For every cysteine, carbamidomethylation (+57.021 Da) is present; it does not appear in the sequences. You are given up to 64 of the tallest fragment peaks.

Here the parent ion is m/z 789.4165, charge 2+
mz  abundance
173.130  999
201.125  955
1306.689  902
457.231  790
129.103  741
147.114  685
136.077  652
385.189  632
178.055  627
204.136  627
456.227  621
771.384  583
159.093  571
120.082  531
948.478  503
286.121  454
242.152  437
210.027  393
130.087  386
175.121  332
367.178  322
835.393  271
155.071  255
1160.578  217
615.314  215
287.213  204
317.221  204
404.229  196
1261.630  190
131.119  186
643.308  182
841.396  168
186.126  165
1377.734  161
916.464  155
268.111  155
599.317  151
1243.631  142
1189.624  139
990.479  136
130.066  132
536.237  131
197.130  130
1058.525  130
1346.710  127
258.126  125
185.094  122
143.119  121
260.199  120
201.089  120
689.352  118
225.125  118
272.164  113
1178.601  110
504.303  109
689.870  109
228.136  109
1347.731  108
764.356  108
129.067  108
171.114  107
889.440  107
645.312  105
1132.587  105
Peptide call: SLAPFDREPFTLGK
Probability: 99%
Modified residues: none | Mass error: -4.1 ppm | Cleavages seen: 7 of 13 | Measured neutral mass: 1576.818 Da | Order not shown by the fragments: S1-L2, P4-E8, P9-F10
Explained peaks: 173.130 = a2, 201.125 = b2, 1306.689 = y11, 129.103 = y1-H2O, 147.114 = y1, 204.136 = y2, 120.082 = imm(F), 130.087 = y1-NH3, 1160.578 = b10, 317.221 = y3, 1261.630 = b11, 186.126 = y2-H2O, 1377.734 = y12, 916.464 = b8, 1243.631 = b11-H2O, 272.164 = b3, 1132.587 = a10

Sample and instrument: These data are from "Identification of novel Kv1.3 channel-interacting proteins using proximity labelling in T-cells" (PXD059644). The sample was prepared from Homo sapiens. Sample details: strain: Jurkat clone E6-1; material: cells; medium: RPMI-1640 with 10% FBS. Peptides were generated by digestion with trypsin. Instrument for these spectra: Q Exactive. Peaks come from MaxQuant's processed lists, in which most multiply charged fragments are given as 1+.